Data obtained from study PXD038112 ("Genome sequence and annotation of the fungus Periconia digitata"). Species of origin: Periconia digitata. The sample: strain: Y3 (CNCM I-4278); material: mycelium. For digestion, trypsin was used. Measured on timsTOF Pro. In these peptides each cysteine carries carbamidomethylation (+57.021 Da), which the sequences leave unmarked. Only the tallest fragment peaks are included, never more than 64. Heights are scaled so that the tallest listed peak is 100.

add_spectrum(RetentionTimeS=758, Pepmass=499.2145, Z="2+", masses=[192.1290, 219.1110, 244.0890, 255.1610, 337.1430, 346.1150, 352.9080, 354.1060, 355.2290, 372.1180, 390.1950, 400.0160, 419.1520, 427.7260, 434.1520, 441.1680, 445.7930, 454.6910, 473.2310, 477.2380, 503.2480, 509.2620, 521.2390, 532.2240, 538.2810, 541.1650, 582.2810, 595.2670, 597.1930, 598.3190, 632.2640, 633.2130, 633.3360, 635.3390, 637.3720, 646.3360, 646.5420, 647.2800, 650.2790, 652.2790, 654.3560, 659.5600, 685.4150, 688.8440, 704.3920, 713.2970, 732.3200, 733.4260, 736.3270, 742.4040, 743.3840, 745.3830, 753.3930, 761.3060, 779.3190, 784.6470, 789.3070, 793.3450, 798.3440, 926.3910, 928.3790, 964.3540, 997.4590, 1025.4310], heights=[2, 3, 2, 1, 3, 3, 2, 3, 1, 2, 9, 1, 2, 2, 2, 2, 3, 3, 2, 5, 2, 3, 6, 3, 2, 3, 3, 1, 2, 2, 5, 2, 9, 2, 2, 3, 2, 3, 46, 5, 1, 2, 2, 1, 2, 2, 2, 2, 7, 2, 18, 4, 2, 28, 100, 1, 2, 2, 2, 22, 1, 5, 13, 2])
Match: AFEEMGEGK
Confidence: 99%
Modified residues: none; Calculated mass: 996.4222 Da; Mass error: -7.8 ppm; Share of listed intensity explained: 58%; Backbone bonds with an ion: 5 of 8; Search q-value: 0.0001; Source protein: Xylulose kinase (PDIGIT_LOCUS10072, A0A9W4XTF0); Neutral mass: 996.414 Da; Order taken from the database: G6-K9
Explained peaks:
219.11,b2
390.20,y4
454.69,y8-H2O++
521.24,y5
632.26,y6-H2O
650.28,y6
761.31,y7-H2O
779.32,y7
926.39,y8